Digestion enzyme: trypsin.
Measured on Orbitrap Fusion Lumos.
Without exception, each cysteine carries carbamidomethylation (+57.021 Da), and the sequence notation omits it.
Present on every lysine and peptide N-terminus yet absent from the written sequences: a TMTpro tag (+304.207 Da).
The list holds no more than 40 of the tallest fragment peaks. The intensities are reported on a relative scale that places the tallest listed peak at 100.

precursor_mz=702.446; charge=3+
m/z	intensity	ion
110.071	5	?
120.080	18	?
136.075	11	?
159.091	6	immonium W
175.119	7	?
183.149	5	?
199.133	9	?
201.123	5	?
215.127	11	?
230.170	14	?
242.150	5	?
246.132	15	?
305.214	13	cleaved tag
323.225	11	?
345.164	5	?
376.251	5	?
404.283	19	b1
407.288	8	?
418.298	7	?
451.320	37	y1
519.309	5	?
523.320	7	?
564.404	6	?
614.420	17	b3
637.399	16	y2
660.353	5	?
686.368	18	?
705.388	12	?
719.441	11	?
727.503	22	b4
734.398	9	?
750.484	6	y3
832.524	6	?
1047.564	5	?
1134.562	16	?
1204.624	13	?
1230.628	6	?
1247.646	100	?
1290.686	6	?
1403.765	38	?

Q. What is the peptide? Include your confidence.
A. VPLLLSDLSLLWK, very high